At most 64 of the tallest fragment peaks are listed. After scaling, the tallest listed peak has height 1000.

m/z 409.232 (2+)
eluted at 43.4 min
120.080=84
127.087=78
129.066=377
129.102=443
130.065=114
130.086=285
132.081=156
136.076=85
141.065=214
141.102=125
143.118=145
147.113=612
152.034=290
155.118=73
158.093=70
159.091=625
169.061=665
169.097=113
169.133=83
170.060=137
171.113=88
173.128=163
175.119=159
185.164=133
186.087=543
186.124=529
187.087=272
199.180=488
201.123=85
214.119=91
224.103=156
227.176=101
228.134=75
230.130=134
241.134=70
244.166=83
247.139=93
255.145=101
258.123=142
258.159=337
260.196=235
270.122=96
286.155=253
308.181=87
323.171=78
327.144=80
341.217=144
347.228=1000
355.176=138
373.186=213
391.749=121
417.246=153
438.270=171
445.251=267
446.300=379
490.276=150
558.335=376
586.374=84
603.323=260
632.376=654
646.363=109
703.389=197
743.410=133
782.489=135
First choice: GQWVSLK (very high)
Modified residues: none; Calculated monoisotopic mass: 816.4494 Da; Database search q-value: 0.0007; Species: Drosophila melanogaster; Neutral mass: 816.449 Da; Residues whose order the peaks leave open: G1-Q2
Fragment ions: y1-H2O+ = 129.102 | y1-NH3+ = 130.086 | y1+ = 147.113 | a2+ = 158.093 | Imm-W = 159.091 | b2-NH3+ = 169.061 | b2+ = 186.087 | y2+ = 260.196 | y5-NH3++ = 308.181 | y3+ = 347.228 | internal-WVS-H2O = 355.176 | internal-WVS = 373.186 | y4+ = 446.300 | y5+ = 632.376 | y6-NH3+ = 743.410

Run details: Sample organism: Drosophila melanogaster. Proteins were cut into peptides with trypsin. Instrument = Q Exactive; fragmentation = HCD.